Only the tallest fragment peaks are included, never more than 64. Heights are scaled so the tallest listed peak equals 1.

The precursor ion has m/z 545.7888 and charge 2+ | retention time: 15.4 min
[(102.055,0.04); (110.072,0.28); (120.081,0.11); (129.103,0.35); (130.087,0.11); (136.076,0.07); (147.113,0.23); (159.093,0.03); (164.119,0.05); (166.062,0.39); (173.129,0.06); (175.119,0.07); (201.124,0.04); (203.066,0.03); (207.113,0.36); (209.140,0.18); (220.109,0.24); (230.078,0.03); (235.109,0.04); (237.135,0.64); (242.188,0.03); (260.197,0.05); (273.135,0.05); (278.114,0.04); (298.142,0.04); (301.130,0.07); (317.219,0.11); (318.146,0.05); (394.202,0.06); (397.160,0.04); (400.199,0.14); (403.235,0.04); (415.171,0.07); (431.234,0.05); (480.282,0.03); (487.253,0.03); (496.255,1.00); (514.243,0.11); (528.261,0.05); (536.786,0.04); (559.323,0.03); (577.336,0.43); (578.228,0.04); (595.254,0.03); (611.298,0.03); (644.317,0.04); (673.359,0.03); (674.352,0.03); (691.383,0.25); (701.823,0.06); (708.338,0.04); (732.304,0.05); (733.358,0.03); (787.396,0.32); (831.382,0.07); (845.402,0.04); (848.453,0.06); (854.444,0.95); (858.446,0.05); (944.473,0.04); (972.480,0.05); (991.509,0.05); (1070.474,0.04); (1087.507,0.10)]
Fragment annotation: 147.113 [y(1)], 260.197 [y(2)], 317.219 [y(3)], 480.282 [y(4)], 577.336 [y(5)], 691.383 [y(6)], 854.444 [y(7)], 991.509 [y(8)], 496.255 [y(8)++], 237.135 [b(2)], 400.199 [b(3)], 514.243 [b(4)], 611.298 [b(5)], 831.382 [b(7)], 944.473 [b(8)], 129.103 [y(1)-H2O], 130.087 [y(1)-NH3], 242.188 [y(2)-H2O], 674.352 [y(6)-NH3], 209.140 [a(2)], 536.786 [p-H2O++], 273.135 [int HY-CO], 278.114 [int YN], 301.130 [int HY], 318.146 [int PYG], 415.171 [int HYN], 431.234 [int PYGL], 110.072 [H immonium], 136.076 [Y immonium]
Best candidate: VHYNPYGLK - 99%
Formula: C52H75N13O13
Matched intensity: 67%
Bond coverage: 8 of 8
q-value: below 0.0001
Protein match: tRNA (guanine(26)-N(2))-dimethyltransferase (trm1, P0CW65)
Residues: 345-353
Species: Methanococcus maripaludis
Stretches of unproven order: none

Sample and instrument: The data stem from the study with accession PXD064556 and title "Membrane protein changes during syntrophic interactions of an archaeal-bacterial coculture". The study covers Nitratidesulfovibrio vulgaris str. Hildenborough and Methanococcus maripaludis S2. The digestion used trypsin. Spectra were recorded on Orbitrap Exploris 480 using HCD fragmentation.